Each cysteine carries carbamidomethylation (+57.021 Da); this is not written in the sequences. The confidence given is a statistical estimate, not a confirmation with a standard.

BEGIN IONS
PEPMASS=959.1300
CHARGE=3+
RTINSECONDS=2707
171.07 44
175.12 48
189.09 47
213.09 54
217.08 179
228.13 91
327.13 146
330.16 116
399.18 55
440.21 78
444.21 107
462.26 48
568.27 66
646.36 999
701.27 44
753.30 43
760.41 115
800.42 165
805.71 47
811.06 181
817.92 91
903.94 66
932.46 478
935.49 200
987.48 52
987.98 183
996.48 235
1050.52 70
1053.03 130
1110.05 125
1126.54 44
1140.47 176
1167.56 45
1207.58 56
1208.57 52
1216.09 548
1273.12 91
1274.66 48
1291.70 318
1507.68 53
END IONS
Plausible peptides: {"TDLNPDNLQGGDDLDPNYVLSSRVRT at M+1": 0.90}
PTMs: none | Cleavages seen: 12 of 25 | Order not shown by the fragments: T1-D2, G11-D12, L14-D15, P16-T26
Annotation: a2 = 189.09, int(PD) = 213.09, b2 = 217.08, int(LN) = 228.13, int(NPD) = 327.13, b3 = 330.16, int(DLNP) = 440.21, b4 = 444.21, int(PDNLQ) = 568.27, y11^2+ = 646.36, b7-NH3 = 753.30, y13^2+ = 760.41, y14^2+ = 817.92, y16^2+ = 903.94, y17^2+ = 932.46, y18-H2O^2+ = 987.48, y18-NH3^2+ = 987.98, y18^2+ = 996.48, y19^2+ = 1053.03, y20^2+ = 1110.05, y21^2+ = 1167.56, y22-NH3^2+ = 1207.58, y22^2+ = 1216.09, y23^2+ = 1273.12, y11 = 1291.70

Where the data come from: Organism of origin: Homo sapiens. The technique used to fragment the peptides was HCD.